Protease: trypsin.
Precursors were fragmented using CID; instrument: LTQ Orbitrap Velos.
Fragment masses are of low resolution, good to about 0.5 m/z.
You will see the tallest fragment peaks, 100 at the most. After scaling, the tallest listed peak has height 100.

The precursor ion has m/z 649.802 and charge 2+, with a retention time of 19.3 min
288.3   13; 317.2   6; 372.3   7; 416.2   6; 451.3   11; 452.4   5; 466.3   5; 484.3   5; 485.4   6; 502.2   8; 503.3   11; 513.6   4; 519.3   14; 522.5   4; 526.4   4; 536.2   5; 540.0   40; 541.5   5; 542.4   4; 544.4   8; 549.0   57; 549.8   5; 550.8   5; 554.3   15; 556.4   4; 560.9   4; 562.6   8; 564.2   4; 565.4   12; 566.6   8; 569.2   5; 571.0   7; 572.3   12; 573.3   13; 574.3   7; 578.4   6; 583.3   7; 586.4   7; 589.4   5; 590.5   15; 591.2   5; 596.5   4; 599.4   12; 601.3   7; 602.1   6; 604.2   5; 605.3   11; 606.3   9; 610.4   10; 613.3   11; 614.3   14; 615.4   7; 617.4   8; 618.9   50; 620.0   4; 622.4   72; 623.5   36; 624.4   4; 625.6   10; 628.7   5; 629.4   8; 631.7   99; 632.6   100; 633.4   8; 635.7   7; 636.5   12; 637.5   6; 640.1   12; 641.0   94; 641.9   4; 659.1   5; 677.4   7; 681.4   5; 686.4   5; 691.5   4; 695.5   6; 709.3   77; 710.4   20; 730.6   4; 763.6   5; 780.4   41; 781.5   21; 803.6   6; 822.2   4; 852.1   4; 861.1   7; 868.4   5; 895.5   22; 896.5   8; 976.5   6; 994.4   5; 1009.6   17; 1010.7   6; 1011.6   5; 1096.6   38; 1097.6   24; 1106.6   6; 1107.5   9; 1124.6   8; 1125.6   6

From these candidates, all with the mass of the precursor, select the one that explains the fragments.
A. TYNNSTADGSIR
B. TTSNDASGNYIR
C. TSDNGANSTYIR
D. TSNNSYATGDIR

Best fit: B

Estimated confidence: 99%
Annotated peaks: 641.0 (precursor-H2O++); 709.3 (y(6)); 622.4 (y(5)); 549.0 (y(10)++); 780.4 (y(7)); 1096.6 (y(10)); 623.5 (y(5) isotope); 1097.6 (y(10) isotope); 895.5 (y(8)); 781.5 (y(7) isotope); 710.4 (y(6) isotope); 1009.6 (y(9)); 590.5 (y(11)-H2O++ or b(6)); 519.3 (b(5)); 573.3 (b(6)-NH3); 288.3 (y(2)); 565.4 (y(4)); 572.3 (b(6)-H2O); 599.4 (y(11)++); 605.3 (y(5)-NH3); 451.3 (y(3)); 1107.5 (b(11)-NH3); 896.5 (y(8) isotope); 1124.6 (b(11)); 502.2 (b(5)-NH3); 677.4 (b(7)); 1010.7 (y(9) isotope); 1106.6 (b(11)-H2O); 1125.6 (b(11) isotope); 994.4 (b(10)-NH3); 691.5 (y(6)-H2O)